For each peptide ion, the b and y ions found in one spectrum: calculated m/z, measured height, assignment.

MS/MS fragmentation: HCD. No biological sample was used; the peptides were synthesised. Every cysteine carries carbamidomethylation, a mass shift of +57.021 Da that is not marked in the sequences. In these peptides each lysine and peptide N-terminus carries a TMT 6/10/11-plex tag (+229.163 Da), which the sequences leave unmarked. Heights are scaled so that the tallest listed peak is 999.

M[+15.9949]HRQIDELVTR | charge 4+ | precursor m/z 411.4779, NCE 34
175.119	250	y1+
188.121	30	y3++
244.663	20	y4++
266.813	50	b4+++
276.167	589	y2+
304.508	10	b5+++
335.686	80	b3++
342.850	260	b6+++
375.235	999	y3+
385.864	40	b7+++
399.716	130	b4++
456.258	70	b5++
488.319	210	y4+
513.771	679	b6++
514.265	330	b2+
578.293	729	b7++
617.362	70	y5+
634.835	80	b8++
732.389	10	y6+

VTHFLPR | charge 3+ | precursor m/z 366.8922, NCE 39
175.119	699	y1+
272.172	699	y2+
284.176	120	b3++
329.239	999	b1+
335.195	50	y5++
357.710	20	b4++
385.256	380	y3+
430.286	939	b2+
532.324	609	y4+
567.345	210	b3+
669.383	30	y5+
770.431	20	y6+

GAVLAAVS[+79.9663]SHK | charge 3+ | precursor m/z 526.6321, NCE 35
257.171	430	y2++
287.192	30	b1+
300.687	150	y3++
358.229	120	b2+
376.276	769	y1+
384.186	20	y4++
457.297	559	b3+
513.335	500	y2+
570.381	799	b4+
600.367	120	y3+
641.418	999	b5+
712.456	929	b6+
811.524	150	b7+